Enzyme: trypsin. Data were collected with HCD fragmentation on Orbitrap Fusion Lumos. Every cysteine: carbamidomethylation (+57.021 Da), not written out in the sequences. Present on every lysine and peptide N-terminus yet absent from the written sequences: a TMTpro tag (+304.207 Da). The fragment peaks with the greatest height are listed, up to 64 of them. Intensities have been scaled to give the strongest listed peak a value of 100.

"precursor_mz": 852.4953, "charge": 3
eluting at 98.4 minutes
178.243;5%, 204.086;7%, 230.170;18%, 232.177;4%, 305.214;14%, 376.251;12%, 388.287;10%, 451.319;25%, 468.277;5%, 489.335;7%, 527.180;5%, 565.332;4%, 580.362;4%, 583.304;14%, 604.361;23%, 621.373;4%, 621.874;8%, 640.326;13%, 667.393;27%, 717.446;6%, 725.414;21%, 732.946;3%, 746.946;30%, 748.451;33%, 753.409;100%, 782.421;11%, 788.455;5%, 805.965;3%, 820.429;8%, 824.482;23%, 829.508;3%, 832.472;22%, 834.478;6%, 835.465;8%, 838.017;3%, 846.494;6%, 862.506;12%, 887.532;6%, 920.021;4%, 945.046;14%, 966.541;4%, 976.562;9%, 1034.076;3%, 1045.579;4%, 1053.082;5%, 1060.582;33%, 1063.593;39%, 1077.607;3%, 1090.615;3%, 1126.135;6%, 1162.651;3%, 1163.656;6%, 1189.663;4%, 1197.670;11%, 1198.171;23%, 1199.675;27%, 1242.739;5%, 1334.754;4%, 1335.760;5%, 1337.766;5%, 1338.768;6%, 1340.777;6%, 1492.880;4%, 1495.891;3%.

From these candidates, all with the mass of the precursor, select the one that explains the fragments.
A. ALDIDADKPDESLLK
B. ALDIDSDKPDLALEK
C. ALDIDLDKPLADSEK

Pick C, ALDIDLDKPLADSEK.

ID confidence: very strong, 99%
Explained peaks: 451.32 y1, 580.36 y2, 667.39 y3, 782.42 y4, 966.54 y6, 1063.59 y7, 1495.89 y8, 748.45 y8^2+, 805.97 y9^2+, 862.51 y10^2+, 920.02 y11^2+, 976.56 y12^2+, 1034.08 y13^2+, 1090.62 y14^2+, 376.25 b1, 489.34 b2, 604.36 b3, 717.45 b4, 832.47 b5, 1060.58 b7, 1492.88 b8, 746.95 b8^2+, 887.53 b11^2+, 945.05 b12^2+, 1053.08 b14^2+, 1045.58 y7-18, 846.49 prec-18^3+, 305.21 intact tag